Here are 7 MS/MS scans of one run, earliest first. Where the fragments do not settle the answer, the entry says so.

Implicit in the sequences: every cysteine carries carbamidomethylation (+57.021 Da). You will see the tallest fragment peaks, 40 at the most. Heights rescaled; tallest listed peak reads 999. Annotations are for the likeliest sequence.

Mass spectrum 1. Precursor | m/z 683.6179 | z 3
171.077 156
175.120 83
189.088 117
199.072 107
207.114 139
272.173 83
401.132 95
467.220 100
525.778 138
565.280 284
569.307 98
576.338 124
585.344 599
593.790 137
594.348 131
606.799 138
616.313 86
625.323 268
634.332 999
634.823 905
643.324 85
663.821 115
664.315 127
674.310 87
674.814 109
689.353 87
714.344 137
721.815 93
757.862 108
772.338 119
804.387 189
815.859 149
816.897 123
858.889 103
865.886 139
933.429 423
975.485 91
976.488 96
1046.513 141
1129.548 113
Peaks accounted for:
- 175.12: y1
- 689.35: y6
- 804.39: y7
- 933.43: y8
- 467.22: y8 2+
- 1046.51: y9
- 721.82: y12 2+
- 772.34: y13 2+
- 815.86: y14 2+
- 1129.55: y10-H3PO4
- 565.28: y10-H3PO4 2+
- 199.07: b2-H2O
- 401.13: b4-H2O
- 189.09: a2
Interpretation: ESSDSTNTT(+79.97)IEDEDAKAR
Confidence in the match: 95%
Chemical formula: C76H126N23O41P
Mass error: +4.9 ppm

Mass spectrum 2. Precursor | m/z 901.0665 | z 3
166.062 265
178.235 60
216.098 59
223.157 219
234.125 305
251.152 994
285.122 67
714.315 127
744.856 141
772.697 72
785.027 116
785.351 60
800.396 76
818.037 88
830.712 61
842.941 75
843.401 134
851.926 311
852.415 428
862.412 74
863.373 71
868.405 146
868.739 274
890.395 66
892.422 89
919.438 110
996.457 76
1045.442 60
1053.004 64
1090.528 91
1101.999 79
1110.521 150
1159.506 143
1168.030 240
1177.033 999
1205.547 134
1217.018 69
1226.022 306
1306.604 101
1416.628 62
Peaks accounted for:
- 714.32: y7
- 1226.02: y22 2+
- 251.15: b2
- 1416.63: y14-H3PO4
- 1177.03: y22-H3PO4 2+
- 1217.02: y22-H2O 2+
- 223.16: a2
- 868.41: precursor-H3PO4 3+
- 216.10: internal SGA
- 868.74: precursor-H3PO4 3+ M+1
Interpretation: LHPESKDDKHGS(+79.97)YENAVHSGALDD
Confidence in the match: 35%
Next best: LHPES(+79.97)KDDKHGSYENAVHSGALDD 15%; LHPESKDDKHGSYENAVHS(+79.97)GALDD 5%
Positional isomers that this scan does not fully resolve.

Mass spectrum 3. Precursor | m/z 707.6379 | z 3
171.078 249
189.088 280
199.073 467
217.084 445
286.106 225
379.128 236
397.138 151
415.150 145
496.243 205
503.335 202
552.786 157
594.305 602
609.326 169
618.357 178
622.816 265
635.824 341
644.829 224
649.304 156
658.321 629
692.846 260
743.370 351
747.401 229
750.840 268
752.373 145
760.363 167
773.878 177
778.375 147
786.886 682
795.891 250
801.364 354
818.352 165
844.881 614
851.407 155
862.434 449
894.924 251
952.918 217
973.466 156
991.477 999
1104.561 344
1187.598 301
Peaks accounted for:
- 503.34: y4
- 618.36: y5
- 747.40: y6
- 862.43: y7
- 991.48: y8
- 496.24: y8 2+
- 1104.56: y9
- 552.79: y9 2+
- 750.84: y12 2+
- 801.36: y13 2+
- 844.88: y14 2+
- 952.92: y16 2+
- 217.08: b2
- 973.47: y8-H2O
- 1187.60: y10-H3PO4
- 594.31: y10-H3PO4 2+
- 644.83: y11-H3PO4 2+
- 752.37: y13-H3PO4 2+
- 795.89: y14-H3PO4 2+
- 199.07: b2-H2O
- 286.11: b3-H2O
- 415.15: b4-H2O
- 189.09: a2
Interpretation: ESSESTNTT(+79.97)IEDEDTKVR
Confidence in the match: 95%
Next best: ESSESTNT(+79.97)TIEDEDTKVR 5%
Positional isomers that this scan does not fully resolve.
Chemical formula: C80H134N23O42P
Mass error: +5.9 ppm

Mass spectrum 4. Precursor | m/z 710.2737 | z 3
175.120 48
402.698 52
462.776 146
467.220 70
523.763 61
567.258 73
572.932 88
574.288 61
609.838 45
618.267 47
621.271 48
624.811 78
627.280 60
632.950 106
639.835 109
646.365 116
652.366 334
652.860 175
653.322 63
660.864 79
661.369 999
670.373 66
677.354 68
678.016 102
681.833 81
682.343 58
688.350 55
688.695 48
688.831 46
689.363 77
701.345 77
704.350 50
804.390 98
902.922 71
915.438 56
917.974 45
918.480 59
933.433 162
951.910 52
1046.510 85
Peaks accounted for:
- 175.12: y1
- 689.36: y6
- 804.39: y7
- 402.70: y7 2+
- 933.43: y8
- 467.22: y8 2+
- 1046.51: y9
- 523.76: y9 2+
- 574.29: y10 2+
- 624.81: y11 2+
- 681.83: y12 2+
Interpretation: ESS(+79.97)DS(+79.97)TNTTIEDEDAKAR
Confidence in the match: 25%
Next best: ES(+79.97)S(+79.97)DSTNTTIEDEDAKAR 25%; ES(+79.97)SDS(+79.97)TNTTIEDEDAKAR 20%; ESS(+79.97)DST(+79.97)NTTIEDEDAKAR 5%
Positional isomers that this scan does not fully resolve.

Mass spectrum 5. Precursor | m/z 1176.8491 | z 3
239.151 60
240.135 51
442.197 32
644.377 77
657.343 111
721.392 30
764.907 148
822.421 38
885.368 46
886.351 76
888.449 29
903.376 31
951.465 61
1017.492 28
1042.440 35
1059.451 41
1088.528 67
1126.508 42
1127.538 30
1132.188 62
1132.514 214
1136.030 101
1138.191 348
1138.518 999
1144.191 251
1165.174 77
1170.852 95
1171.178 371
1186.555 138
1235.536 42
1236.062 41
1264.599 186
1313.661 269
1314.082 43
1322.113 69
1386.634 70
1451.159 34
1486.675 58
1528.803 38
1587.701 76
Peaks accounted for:
- 644.38: y5
- 888.45: y7
- 1017.49: y8
- 1088.53: y9
- 657.34: y11 2+
- 721.39: y12 2+
- 1528.80: y13
- 764.91: y13 2+
- 822.42: y14 2+
- 951.47: y16 2+
- 1235.54: y21 2+
- 903.38: b8
- 1136.03: y20-H3PO4 2+
- 1186.56: y21-H3PO4 2+
- 1264.60: y23-H3PO4 2+
- 1322.11: y24-H3PO4 2+
- 1386.63: y25-H3PO4 2+
- 1451.16: y26-H3PO4 2+
- 1486.68: y27-H3PO4 2+
- 1587.70: y29-H3PO4 2+
- 239.15: b2-H2O
- 240.14: b2-NH3
- 442.20: b4-NH3
- 885.37: b8-H2O
- 886.35: b8-NH3
- 1042.44: b10-NH3
- 1144.19: precursor-H3PO4 3+
- 1170.85: precursor-H2O 3+
- 1171.18: precursor-NH3 3+
Interpretation: QKSDAEEDGVTGS(+79.97)QDEEDSKPKAEEDEILNR
Confidence in the match: 95%
Next best: QKSDAEEDGVT(+79.97)GSQDEEDSKPKAEEDEILNR 5%
Positional isomers that this scan does not fully resolve.
Chemical formula: C138H223N40O66P
Mass error: +5.5 ppm

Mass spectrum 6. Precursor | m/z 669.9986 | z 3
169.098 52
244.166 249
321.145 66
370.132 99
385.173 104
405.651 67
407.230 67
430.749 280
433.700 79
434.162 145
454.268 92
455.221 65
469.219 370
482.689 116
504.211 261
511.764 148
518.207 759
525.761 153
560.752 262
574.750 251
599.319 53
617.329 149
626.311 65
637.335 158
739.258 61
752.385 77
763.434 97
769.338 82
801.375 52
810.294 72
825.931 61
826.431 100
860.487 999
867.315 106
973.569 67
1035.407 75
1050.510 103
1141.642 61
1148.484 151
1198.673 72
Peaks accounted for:
- 244.17: y2
- 407.23: y3
- 763.43: y7
- 860.49: y8
- 430.75: y8 2+
- 973.57: y9
- 739.26: b5
- 370.13: b5 2+
- 810.29: b6
- 405.65: b6 2+
- 867.32: b7
- 434.16: b7 2+
- 482.69: b8 2+
- 1035.41: b9
- 518.21: b9 2+
- 1148.48: b10
- 574.75: b10 2+
- 801.38: b15 2+
- 321.15: b5-H3PO4 2+
- 769.34: b7-H3PO4
- 385.17: b7-H3PO4 2+
- 433.70: b8-H3PO4 2+
- 469.22: b9-H3PO4 2+
- 1050.51: b10-H3PO4
- 525.76: b10-H3PO4 2+
- 752.39: b15-H3PO4 2+
- 637.34: precursor-H3PO4 3+
- 169.10: internal PA
- 454.27: internal PSVVA
- 617.33: internal PSVVAY
Interpretation: RYS(+79.97)DHAGPAIPSVVAYPK
Confidence in the match: 99%
Chemical formula: C88H135N24O28P
Mass error: +6.2 ppm

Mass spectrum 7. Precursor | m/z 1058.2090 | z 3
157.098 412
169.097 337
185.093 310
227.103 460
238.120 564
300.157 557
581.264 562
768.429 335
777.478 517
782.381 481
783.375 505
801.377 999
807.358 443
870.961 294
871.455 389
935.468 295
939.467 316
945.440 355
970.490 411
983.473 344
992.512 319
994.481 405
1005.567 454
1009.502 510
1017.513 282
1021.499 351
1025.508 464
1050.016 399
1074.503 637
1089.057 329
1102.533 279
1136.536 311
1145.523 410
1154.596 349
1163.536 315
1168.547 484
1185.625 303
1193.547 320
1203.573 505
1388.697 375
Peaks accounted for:
- 777.48: y7
- 870.96: y17 2+
- 300.16: b3
- 768.43: b7
Interpretation: ADIVQQLLQQGAS(+79.97)PNAATTSGYTPLHLAAR
Confidence in the match: 55%

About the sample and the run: The sample originates from Mus musculus. Recorded for this sample: strain: C57; material: sensorimotor cortex homogenate; treatment: alpha-synuclein preformed fibrils; time: 3 months post-injection; extract: phosphopeptide enrichment (PolyMAC). Proteolysis: trypsin. The fragmentation method was HCD, and the measurements were made on Orbitrap Fusion Lumos.